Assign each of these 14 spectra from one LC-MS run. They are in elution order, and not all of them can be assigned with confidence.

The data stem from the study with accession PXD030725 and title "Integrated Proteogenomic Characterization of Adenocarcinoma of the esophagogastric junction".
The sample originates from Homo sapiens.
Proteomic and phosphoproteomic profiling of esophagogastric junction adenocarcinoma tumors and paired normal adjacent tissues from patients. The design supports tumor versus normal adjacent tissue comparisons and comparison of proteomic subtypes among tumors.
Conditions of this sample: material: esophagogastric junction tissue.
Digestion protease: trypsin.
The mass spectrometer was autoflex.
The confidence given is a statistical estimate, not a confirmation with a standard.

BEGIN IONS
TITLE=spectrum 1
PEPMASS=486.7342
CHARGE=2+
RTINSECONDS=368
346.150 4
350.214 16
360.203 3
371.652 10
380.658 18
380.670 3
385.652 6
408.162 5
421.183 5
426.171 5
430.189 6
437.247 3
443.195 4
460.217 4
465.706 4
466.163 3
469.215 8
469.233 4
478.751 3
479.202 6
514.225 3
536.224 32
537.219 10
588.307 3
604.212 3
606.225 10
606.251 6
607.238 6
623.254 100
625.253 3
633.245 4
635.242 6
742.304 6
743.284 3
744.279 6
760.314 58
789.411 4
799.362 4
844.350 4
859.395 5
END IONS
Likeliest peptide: LVHSGSGC(cam)R
Certainty: very high, 99%
Chemical formula: C38H65N15O13S
Theoretical neutral mass: 971.4607 Da
Bond coverage: 5 of 8
Observed mass: 971.454 Da
Residues whose order the peaks leave open: S6-R9
Fragment annotation:
479.202  y4
536.224  y5
623.254  y6
760.314  y7
380.658  y7++
859.395  y8
430.189  y8++
350.214  b3
437.247  b4
606.225  y6-NH3
742.304  y7-H2O
743.284  y7-NH3
371.652  y7-H2O++
421.183  y8-H2O++

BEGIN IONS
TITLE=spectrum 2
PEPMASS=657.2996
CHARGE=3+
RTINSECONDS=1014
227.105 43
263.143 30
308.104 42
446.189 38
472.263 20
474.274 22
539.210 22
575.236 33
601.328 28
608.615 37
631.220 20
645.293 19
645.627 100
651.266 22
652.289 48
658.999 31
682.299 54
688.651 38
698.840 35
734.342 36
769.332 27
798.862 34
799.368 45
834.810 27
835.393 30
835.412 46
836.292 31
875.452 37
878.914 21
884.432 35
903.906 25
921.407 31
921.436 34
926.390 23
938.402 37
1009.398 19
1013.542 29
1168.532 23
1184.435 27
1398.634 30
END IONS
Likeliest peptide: GASSAEAPDGDKDAPEPLDK
Certainty: high, 90%
Chemical formula: C81H128N22O35
Theoretical neutral mass: 1968.8912 Da
Bond coverage: 6 of 19
Observed mass: 1968.877 Da
Residues whose order the peaks leave open: G1-A2, S3-A5, P8-K12, D13-P15, E16-K20
Fragment annotation:
601.328  y5
884.432  y8
698.840  y13++
734.342  y14++
798.862  y15++
921.436  y18++
799.368  y15++ isotope

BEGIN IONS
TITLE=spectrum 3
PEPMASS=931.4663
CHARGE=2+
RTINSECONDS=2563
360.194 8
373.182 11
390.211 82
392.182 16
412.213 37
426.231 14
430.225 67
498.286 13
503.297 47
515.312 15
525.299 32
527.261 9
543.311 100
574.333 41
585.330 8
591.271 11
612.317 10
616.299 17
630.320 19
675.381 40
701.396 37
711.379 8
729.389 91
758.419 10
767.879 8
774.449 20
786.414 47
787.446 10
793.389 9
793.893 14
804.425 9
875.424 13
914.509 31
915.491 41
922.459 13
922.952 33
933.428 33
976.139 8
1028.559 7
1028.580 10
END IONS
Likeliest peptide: IYDAQNELSAATHLTSK
Certainty: high, 90%
Chemical formula: C80H128N22O29
Theoretical neutral mass: 1860.9218 Da
Bond coverage: 6 of 16
Observed mass: 1860.918 Da
Residues whose order the peaks leave open: I1-Y2, A4-Q5, N6-E7, S9-T12, H13-K17
Fragment annotation:
585.330  y5
915.491  y9
1028.580  y10
793.389  y15++
392.182  b3
591.271  b5
922.459  prec-H2O++
922.952  prec-NH3++
793.893  y15++ isotope

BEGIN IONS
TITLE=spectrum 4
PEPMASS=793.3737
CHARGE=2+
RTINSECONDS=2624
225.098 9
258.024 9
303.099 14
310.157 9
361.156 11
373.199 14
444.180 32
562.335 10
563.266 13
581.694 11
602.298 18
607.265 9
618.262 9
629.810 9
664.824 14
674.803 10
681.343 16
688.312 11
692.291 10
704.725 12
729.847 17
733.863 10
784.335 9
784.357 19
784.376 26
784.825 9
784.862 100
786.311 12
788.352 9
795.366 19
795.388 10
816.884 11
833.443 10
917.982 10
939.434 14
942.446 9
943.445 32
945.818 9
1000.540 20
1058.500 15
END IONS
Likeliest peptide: QEWISHIEEC(cam)VR
Certainty: high, 90%
Chemical formula: C68H104N20O22S
Theoretical neutral mass: 1584.7355 Da
Bond coverage: 5 of 11
Observed mass: 1584.733 Da
Residues whose order the peaks leave open: Q1-E2, I4-S5, H6-I7, E9-R12
Fragment annotation:
563.266  y4
692.291  y5
942.446  y7
664.824  y10++
444.180  b3
788.352  y6-NH3
784.376  prec-H2O++
784.862  prec-NH3++

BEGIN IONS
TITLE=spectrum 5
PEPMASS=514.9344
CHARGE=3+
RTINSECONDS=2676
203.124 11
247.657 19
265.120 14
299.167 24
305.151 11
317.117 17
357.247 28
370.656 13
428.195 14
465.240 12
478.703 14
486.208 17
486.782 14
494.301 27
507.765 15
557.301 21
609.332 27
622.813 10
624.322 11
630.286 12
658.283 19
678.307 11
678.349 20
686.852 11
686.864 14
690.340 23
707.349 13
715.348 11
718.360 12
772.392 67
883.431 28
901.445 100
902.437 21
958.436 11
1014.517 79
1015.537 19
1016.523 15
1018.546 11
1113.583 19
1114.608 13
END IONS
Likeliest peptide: LGQMVLEYDHPLK
Certainty: very high, 99%
Chemical formula: C70H111N17O20S
Theoretical neutral mass: 1541.7912 Da
Bond coverage: 10 of 12
Observed mass: 1541.781 Da
Residues whose order the peaks leave open: P11-K13
Fragment annotation:
357.247  y3
494.301  y4
247.657  y4++
609.332  y5
772.392  y6
901.445  y7
1014.517  y8
507.765  y8++
1113.583  y9
557.301  y9++
622.813  y10++
686.852  y11++
715.348  y12++
299.167  b3
883.431  y7-H2O
678.349  y11-NH3++
690.340  b12-NH3++

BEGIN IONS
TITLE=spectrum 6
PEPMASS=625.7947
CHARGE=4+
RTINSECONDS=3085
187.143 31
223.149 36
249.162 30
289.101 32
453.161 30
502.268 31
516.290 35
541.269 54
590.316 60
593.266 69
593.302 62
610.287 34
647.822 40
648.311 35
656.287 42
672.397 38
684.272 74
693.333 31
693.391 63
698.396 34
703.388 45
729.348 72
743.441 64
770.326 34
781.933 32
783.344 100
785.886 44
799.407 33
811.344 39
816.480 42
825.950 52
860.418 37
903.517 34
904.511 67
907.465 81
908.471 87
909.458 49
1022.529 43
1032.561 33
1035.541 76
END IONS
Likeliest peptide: HISEGC(cam)VFIYC(cam)QVGEKPYWK
Certainty: high, 90%
Chemical formula: C115H166N28O31S2
Theoretical neutral mass: 2499.1715 Da
Bond coverage: 7 of 19
Observed mass: 2499.150 Da
Residues whose order the peaks leave open: H1-C6, C11-V13, G14-K16, P17-K20
Fragment annotation:
593.302  y4
907.465  y7
647.822  y10++
729.348  y11++
785.886  y12++
684.272  b6
783.344  b7
908.471  y7 isotope

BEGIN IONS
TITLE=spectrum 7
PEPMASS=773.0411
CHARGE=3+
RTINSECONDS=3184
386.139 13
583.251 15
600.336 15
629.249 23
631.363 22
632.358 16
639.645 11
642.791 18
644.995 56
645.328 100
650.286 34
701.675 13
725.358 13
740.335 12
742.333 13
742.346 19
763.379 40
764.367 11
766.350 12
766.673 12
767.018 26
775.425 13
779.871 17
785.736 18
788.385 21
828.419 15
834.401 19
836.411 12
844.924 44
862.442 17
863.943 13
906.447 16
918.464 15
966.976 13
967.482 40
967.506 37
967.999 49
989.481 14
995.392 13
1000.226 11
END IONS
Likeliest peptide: (pyro)-QSGEPFLQDGSC(cam)INVAPHLHK
Certainty: high, 90%
Chemical formula: C101H153N29O32S
Theoretical neutral mass: 2316.0957 Da
Bond coverage: 5 of 20
Observed mass: 2316.101 Da
Residues whose order the peaks leave open: Q1-E4, Q8-A16, P17-K21
Fragment annotation:
631.363  y5
788.385  y14++
844.924  y15++
918.464  y16++
966.976  y17++
629.249  b6
742.346  b7
779.871  y14-NH3++
836.411  y15-NH3++
767.018  prec-H2O+++

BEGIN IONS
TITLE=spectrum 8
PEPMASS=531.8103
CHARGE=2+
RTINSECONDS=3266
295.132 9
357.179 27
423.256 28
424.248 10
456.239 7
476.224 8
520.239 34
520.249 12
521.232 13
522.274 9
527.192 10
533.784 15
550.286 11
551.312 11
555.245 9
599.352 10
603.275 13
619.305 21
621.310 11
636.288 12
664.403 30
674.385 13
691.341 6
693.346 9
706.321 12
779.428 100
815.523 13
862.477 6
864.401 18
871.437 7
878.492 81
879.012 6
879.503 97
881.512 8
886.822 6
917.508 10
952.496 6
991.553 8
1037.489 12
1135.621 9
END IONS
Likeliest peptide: ALVDLQYIK
Certainty: very high, 99%
Chemical formula: C50H83N11O14
Theoretical neutral mass: 1061.6121 Da
Bond coverage: 5 of 8
Observed mass: 1061.606 Da
Residues whose order the peaks leave open: A1-L2, Y7-K9
Fragment annotation:
423.256  y3
551.312  y4
664.403  y5
779.428  y6
878.492  y7
456.239  internal VDLQ
520.239  internal DLQY

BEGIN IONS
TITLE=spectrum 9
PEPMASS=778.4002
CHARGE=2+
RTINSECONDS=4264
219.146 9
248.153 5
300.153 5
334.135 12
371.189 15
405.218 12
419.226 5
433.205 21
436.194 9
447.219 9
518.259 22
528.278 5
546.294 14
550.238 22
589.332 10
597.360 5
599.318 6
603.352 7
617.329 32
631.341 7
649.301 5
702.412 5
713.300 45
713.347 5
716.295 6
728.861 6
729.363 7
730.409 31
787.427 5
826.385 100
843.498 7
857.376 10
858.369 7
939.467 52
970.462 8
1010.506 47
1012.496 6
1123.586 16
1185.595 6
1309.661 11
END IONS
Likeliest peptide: VFGELAILYNC(cam)TR
Certainty: very high, 99%
Chemical formula: C70H110N18O20S
Theoretical neutral mass: 1554.7864 Da
Bond coverage: 9 of 12
Observed mass: 1554.786 Da
Residues whose order the peaks leave open: G3-E4, C11-R13
Fragment annotation:
436.194  y3
550.238  y4
713.300  y5
826.385  y6
939.467  y7
1010.506  y8
1123.586  y9
1309.661  y11
728.861  y12++
433.205  b4
546.294  b5
617.329  b6
730.409  b7
843.498  b8
528.278  b5-H2O
599.318  b6-H2O
219.146  a2
589.332  a6
702.412  a7
300.153  internal GEL
371.189  internal GELA
447.219  internal FGEL
729.363  y12++ isotope

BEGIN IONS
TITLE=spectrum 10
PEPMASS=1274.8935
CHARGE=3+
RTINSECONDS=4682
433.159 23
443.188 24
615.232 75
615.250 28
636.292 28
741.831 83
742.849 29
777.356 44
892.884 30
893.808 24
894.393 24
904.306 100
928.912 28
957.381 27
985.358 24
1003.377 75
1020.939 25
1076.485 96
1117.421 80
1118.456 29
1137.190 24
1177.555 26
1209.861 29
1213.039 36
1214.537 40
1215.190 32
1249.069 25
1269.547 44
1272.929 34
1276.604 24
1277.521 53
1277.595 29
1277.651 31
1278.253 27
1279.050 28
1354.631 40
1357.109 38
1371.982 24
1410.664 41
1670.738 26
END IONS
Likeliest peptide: GDQDAGAC(cam)EVNPLAC(cam)LPQAAAC(cam)APDLPAFSHGGFSHN
Certainty: high, 90%
Chemical formula: C161H240N48O55S3
Theoretical neutral mass: 3821.6621 Da
Bond coverage: 9 of 36
Observed mass: 3821.659 Da
Residues whose order the peaks leave open: G1-A7, C8-E9, P12-A14, C15-L16, P17-A20, A21-C22, P24-N37
Fragment annotation:
741.831  y14++
777.356  y15++
892.884  y17++
1076.485  y21++
1213.039  y23++
1410.664  y27++
615.232  b7
904.306  b9
1003.377  b10
1117.421  b11
985.358  b10-H2O

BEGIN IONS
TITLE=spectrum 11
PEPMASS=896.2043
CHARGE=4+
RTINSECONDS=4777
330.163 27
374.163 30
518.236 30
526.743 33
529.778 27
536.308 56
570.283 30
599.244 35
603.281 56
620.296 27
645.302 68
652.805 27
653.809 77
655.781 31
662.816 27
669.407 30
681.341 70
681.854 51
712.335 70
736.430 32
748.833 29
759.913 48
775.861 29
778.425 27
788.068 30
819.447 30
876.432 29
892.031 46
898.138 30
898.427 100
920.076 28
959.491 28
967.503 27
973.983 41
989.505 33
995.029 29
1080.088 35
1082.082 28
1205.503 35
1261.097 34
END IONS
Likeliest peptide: LGC(cam)IFC(cam)HGDHLLAVNDLKPQSLEEVSLFLTR
Certainty: low, 60%
Other contenders: another sequence or form, low, 40%
Observed mass: 3580.788 Da
Fragment annotation:
536.308  y4
736.430  y6
759.913  y13++
995.029  y17++
1080.088  y19++
599.244  b10++
655.781  b11++
712.335  b12++

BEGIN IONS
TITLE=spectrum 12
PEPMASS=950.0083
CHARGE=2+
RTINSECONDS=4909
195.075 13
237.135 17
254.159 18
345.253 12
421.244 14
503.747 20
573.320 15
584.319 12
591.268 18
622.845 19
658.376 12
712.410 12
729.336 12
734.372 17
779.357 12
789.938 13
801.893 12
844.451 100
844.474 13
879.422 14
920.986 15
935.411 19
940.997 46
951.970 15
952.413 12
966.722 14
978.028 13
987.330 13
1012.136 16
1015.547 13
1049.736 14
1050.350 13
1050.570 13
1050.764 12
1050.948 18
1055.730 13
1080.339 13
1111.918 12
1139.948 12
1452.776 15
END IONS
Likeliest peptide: NPHVALYALEVMESVVK
Certainty: low, 50%
Other contenders: LSPGETPERSLRLAESR with an M+1 precursor, very low, 10%; another sequence or form, low, 40%
Observed mass: 1898.002 Da
Fragment annotation (first sequence):
345.253  y3
844.451  y15++
734.372  b13++
1015.547  y9-H2O
195.075  b2-NH3
940.997  prec-H2O++

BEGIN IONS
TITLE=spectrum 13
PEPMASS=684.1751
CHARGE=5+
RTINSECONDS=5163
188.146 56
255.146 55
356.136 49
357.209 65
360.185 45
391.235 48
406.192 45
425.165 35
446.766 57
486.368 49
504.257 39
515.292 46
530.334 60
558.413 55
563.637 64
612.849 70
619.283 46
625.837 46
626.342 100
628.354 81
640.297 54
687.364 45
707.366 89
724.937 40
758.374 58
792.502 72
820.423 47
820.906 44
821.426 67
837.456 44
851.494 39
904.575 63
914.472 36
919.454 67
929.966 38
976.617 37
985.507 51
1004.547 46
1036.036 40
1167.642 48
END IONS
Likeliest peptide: HHYLRPSLFVYPEESLVIGSSTLFSALLIK
Certainty: low, 60%
Other contenders: another sequence or form, low, 40%
Observed mass: 3415.839 Da
Fragment annotation:
486.368  y4
904.575  y8
724.937  y14++
707.366  b5
1004.547  b8
625.837  b10++
820.423  b13++
919.454  b15-H2O++
357.209  internal VIGS

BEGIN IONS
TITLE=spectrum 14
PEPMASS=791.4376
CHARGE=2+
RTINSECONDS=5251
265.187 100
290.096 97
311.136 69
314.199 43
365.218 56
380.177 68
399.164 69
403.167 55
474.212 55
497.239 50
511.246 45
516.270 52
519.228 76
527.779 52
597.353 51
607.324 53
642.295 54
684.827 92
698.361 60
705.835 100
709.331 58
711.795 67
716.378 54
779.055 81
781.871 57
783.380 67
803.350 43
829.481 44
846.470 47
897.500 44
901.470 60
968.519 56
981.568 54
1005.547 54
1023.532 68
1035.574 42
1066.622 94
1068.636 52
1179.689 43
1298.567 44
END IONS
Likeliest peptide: SSDIISLLVSIYGSK
Certainty: high, 90%
Chemical formula: C71H120N16O24
Theoretical neutral mass: 1580.8661 Da
Bond coverage: 5 of 14
Observed mass: 1580.861 Da
Residues whose order the peaks leave open: S1-D3, S6-L7, V9-K15
Fragment annotation:
1066.622  y10
1179.689  y11
290.096  b3
516.270  b5
716.378  b7
829.481  b8
698.361  b7-H2O